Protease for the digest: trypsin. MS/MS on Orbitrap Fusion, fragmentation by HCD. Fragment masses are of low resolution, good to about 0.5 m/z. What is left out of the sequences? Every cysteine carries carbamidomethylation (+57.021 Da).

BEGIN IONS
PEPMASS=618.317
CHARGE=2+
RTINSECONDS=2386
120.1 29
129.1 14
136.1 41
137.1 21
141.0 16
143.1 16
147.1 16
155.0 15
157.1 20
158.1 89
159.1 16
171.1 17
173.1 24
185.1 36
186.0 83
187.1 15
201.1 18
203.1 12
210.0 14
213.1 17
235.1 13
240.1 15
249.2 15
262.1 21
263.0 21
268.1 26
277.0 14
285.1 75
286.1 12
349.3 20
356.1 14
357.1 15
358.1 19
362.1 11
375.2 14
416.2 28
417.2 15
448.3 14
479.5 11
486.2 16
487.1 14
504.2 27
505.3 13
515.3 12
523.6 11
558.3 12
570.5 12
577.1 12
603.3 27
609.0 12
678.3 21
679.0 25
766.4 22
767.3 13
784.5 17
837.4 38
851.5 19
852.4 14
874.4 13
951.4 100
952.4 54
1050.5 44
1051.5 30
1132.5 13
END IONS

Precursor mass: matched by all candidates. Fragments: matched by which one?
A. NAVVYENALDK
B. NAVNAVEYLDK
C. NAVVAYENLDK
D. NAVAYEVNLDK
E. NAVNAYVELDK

E. Counting the matched b and y ions gives 8 for A, 9 for B, 8 for C, 8 for D and 11 for E.

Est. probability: 99%
Ion assignments:
mz,ion
147.1,y(1)
262.1,y(2)
375.2,y(3)
504.2,y(4)
603.3,y(5)
766.4,y(6)
837.4,y(7)
951.4,y(8)
1050.5,y(9)
186.0,b(2)
285.1,b(3)
129.1,y(1)-H2O
486.2,y(4)-H2O
268.1,b(3)-NH3
158.1,a(2)
136.1,Imm-Y
505.3,y(4) iso1
767.3,y(6) iso1
952.4,y(8) iso1
1051.5,y(9) iso1